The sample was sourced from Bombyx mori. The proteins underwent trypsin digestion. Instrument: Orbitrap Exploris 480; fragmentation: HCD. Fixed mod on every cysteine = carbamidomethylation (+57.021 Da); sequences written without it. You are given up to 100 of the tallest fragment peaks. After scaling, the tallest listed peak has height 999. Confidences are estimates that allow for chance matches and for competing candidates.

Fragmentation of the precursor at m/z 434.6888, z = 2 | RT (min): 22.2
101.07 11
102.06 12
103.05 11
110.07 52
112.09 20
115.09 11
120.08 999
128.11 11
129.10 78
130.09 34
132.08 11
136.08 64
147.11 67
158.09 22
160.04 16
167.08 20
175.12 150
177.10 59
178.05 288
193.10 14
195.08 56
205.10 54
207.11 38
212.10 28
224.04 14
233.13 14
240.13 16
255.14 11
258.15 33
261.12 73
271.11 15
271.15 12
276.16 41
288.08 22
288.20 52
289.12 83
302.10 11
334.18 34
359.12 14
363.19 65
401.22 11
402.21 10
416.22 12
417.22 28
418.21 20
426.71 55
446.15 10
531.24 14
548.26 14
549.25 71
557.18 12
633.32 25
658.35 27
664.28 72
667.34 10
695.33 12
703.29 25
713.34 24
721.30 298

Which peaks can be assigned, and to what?
120.08 is immonium F, 721.30 is y7+, 129.10 is y1-H2O+, 664.28 is y6+, 549.25 is y5+, 147.11 is y1+, 363.19 is y3+, 177.10 is a2+, 205.10 is b2+, 276.16 is y2+, 130.09 is y1-NH3+, 258.15 is y2-H2O+, 703.29 is y7-H2O+, 288.08 is int. GDD, 359.12 is int. GDDA, 102.06 is immonium E, 416.22 is y4-H2O+, 302.10 is int. DDA

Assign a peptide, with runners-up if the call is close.
FGDDASEK
Reliability: firm

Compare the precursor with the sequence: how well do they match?
Calculation gives m/z 434.6878, hence an error of +2.3 ppm.

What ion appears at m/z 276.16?
m/z 276.16 corresponds to y2+, i.e. the last 2 residues (EK), charge 1+.